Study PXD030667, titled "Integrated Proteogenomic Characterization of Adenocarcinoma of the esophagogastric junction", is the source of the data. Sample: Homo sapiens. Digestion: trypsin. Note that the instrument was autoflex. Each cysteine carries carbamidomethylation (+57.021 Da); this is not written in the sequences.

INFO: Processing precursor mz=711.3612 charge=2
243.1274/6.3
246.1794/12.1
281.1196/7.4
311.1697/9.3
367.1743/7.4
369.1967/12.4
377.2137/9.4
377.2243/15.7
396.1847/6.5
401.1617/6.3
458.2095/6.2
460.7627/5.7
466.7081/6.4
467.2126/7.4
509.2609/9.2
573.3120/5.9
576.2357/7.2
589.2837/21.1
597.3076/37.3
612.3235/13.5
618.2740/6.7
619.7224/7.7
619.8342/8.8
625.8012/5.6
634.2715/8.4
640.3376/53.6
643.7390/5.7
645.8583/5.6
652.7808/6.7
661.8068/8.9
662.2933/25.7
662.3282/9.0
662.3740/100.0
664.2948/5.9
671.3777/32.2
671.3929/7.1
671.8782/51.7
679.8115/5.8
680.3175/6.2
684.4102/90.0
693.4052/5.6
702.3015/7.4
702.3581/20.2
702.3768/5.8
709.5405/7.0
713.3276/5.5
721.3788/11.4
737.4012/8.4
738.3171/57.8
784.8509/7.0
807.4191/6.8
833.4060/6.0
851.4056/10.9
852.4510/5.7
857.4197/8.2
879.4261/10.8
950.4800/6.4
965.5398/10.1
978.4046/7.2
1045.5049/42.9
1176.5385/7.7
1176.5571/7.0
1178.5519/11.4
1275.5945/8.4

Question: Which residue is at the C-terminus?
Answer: It is lysine (K).

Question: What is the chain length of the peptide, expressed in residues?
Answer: The peptide has 12 residues.

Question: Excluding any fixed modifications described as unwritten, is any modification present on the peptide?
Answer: Yes. Modification list: phosphorylation on S6.

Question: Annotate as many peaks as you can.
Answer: 246.1794 y2 +VK; 377.2243 y3 +M; 684.4102 y6 +PPL; 851.4056 y7 +S(+79.97); 597.3076 y10^2 +VSR; 738.3171 b6; 466.7081 b8^2 +PP; 1045.5049 b9 +L; 1176.5571 b10 +M; 1275.5945 b11 +V; 833.4060 y7-18; 640.3376 b6-98; 737.4012 b7-98; 369.1967 b7-98^2; 458.2095 b8-17^2; 662.3740 precursor-98^2; 702.3581 precursor-18^2; 467.2126 b8^2 13C

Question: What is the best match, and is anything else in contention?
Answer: {"LDVSRS(+79.97)PPLMVK": 0.95}

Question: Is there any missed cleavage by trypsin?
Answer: 1 missed: after R5.